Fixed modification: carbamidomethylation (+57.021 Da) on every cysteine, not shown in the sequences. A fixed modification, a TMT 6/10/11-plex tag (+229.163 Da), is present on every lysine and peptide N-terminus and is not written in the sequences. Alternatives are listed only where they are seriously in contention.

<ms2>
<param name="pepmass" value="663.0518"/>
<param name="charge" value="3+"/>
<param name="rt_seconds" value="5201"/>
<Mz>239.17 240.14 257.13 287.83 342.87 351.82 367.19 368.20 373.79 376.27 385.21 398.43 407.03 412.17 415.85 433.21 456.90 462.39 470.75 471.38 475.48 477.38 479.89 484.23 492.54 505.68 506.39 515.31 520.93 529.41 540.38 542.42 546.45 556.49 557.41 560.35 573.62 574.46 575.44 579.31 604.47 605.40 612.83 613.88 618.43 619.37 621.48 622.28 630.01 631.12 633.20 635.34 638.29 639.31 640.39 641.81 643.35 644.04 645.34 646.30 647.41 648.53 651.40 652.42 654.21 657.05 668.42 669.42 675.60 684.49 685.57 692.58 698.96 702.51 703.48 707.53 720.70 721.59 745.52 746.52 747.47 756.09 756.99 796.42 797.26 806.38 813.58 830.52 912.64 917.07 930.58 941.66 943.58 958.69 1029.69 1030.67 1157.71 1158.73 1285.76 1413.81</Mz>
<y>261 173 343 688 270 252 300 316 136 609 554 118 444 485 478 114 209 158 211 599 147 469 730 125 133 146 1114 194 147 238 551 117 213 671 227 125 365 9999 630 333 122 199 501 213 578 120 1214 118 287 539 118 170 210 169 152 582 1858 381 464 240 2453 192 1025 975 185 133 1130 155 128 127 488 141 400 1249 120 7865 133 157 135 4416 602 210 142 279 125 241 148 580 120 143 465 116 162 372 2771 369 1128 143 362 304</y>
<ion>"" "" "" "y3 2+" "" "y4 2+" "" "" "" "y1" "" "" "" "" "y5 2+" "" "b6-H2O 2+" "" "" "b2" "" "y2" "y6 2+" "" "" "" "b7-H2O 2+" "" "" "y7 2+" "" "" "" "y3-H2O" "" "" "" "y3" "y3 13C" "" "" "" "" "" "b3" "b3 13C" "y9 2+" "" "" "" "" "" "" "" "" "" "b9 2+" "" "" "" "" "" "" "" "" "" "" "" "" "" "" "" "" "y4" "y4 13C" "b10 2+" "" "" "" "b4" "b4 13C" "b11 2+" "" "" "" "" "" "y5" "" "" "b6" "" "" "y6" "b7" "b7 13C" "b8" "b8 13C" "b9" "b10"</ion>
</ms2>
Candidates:
  QIFQPSVQQQPTK - 99%
Modified residues: only the fixed ones | Chemical formula: C84[13C]8H149N21[15N]2O25 | Monoisotopic mass: 1986.1304 Da | Explained intensity: 67% | Taxon: Homo sapiens

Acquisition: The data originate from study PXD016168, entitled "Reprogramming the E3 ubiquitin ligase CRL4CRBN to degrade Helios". The specimen is from Homo sapiens. Conditions of this sample: run type: fraction series; strain: Jurkat; material: cells; health: T-cell acute lymphoblastic leukemia cell line; time: 4 hours; tmt channels: vehicle (DMSO) x3, ALV1 1 µM, ALV2 1 µM; fraction: 20. The protein sample was treated with trypsin for digestion. Fragmentation: CID; instrument: Orbitrap Fusion Lumos. Fragment masses are of low resolution, good to about 0.5 m/z.